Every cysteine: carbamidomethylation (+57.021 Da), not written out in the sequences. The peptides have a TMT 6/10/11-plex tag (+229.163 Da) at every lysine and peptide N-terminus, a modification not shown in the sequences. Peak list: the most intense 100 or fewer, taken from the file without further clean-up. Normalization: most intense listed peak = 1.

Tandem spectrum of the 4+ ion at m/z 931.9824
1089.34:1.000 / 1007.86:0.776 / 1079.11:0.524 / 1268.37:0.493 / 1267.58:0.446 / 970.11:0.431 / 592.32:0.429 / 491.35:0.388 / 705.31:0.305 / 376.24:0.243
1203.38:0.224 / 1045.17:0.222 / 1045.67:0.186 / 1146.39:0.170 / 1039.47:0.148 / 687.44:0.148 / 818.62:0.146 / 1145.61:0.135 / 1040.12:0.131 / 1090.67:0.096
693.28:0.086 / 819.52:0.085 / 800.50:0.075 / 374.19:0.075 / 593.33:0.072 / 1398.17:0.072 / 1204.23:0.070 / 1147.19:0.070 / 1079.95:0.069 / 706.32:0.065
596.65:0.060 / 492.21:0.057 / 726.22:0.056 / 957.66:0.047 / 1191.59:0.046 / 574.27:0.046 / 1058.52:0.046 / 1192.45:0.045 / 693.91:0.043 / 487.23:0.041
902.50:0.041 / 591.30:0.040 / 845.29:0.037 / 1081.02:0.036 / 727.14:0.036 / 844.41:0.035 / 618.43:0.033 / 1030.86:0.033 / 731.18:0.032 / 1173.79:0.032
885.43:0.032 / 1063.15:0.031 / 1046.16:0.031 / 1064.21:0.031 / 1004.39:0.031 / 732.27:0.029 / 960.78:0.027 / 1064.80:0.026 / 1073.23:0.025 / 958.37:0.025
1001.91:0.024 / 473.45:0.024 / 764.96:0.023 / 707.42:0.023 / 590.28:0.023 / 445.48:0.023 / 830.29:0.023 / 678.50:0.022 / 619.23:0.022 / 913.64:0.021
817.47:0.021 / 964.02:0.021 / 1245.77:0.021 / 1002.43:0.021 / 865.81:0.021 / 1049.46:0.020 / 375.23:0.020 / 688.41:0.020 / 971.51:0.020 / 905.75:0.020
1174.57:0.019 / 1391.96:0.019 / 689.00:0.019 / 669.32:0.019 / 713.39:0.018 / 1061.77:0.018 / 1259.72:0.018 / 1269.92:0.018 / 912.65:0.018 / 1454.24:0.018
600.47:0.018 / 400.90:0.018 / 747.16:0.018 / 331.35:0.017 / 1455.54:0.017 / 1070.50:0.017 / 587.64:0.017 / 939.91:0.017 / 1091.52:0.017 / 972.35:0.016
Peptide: GYISPYFATDTERM[+15.9949]EAVLDEPYILLTDK, 0.99
Modifications: oxidation on M14
Elemental formula: C164[13C]8H264N34[15N]2O53S
Backbone bonds with an ion: 9 of 27
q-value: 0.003
Matched peaks: 376.24 (y1), 491.35 (y2), 492.21 (y2+i), 574.27 (y3-H2O), 592.32 (y3), 593.33 (y3+i), 687.44 (y4-H2O), 688.41 (y4-H2O+i), 705.31 (y4), 706.32 (y4+i), 800.50 (y5-H2O), 818.62 (y5), 819.52 (y5+i), 913.64 (y6-H2O), 1039.47 (b16^2 or b7-H2O), 1089.34 (b17^2), 1145.61 (b18^2), 1203.38 (b19^2), 1267.58 (b20^2)

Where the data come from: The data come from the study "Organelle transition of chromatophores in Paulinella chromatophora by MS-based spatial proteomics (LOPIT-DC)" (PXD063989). The sample was sourced from Paulinella chromatophora. Enzymatic digestion was performed using trypsin. The instrument was Orbitrap Fusion Lumos, and the fragmentation method was CID. Expect fragment mass errors of up to 0.5 m/z.